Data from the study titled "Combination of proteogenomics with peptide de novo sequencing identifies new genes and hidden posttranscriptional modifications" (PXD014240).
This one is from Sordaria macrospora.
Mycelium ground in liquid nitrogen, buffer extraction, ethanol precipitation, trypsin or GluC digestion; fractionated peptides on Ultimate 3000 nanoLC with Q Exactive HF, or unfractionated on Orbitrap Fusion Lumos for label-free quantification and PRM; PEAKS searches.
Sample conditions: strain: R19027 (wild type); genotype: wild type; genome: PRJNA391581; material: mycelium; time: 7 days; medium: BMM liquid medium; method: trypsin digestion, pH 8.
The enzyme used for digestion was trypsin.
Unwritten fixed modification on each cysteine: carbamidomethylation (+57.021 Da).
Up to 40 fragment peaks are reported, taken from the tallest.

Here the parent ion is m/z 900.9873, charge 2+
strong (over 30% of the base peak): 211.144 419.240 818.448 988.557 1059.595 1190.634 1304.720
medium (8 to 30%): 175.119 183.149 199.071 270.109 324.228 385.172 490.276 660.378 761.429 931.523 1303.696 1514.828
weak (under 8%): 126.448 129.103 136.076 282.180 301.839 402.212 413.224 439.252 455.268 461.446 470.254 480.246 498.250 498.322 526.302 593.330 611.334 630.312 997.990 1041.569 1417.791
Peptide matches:
1. DTAPLIMAGLGTGLAPFR [confident]
Modifications: none
Chemical formula: C81H133N21O23S
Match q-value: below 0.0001
Neutral mass: 1799.960 Da
Labelled peaks: y1 175.12, int(PL-CO) 183.15, b2-H2O 199.07, int(PL) 211.14, b3-H2O 270.11, int(APL) 282.18, int(PLI) 324.23, b4 385.17, y3-NH3 402.21, y3 419.24, int(PLIM) 455.27, b5-H2O 480.25, y4 490.28, b5 498.25, int(PLIMA) 526.30, b6-H2O 593.33, b6 611.33, y6 660.38, y7 761.43, y8 818.45, y9 931.52, y10 988.56, y11-H2O 1041.57, y11 1059.60, y12 1190.63, y13 1303.70